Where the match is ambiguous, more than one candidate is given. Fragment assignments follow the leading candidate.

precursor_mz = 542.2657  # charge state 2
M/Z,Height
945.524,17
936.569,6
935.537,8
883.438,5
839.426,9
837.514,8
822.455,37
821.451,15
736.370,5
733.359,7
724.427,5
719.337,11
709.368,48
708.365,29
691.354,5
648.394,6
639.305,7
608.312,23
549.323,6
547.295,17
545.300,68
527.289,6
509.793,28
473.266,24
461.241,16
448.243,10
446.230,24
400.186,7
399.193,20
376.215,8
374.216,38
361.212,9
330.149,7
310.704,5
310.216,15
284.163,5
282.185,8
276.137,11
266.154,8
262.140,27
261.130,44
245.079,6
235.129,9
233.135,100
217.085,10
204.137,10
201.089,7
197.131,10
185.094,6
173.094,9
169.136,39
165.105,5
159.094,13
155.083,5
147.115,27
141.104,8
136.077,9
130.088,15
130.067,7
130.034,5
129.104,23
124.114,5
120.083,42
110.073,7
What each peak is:
147.115 → y1 +K
204.137 → y2 +G
461.241 → y5 +GAE
608.312 → y6 +F
736.370 → y7 +Q
883.438 → y8 +F
201.089 → b2 +EA
129.104 → y1-H2O
130.088 → y1-NH3
330.149 → b3-H2O
173.094 → a2
120.083 → immonium F
Peptide: EAFQFGAEGK
Assignment confidence: almost certain, 99%
Not ruled out: -
Modifications: none
Molecular formula: C49H70N12O16
Calculated mass: 1082.5033 Da
Explained intensity: 18%
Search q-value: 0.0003
Apparently also in the isolation window: M[+15.9949]LLYPSVDK, 2+, precursor 541.29. Ions: b2 261.130, y3 361.212, b3 374.216, y4 448.243, y5 545.300, y6 708.365, y7 821.451

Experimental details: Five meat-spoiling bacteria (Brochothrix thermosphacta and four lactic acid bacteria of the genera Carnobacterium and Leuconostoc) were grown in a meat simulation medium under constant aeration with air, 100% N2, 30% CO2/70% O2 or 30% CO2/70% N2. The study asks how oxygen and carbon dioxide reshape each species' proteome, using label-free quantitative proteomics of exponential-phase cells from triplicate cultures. Cleaved with trypsin. Spectra from Q Exactive HF-X, fragmentation method HCD.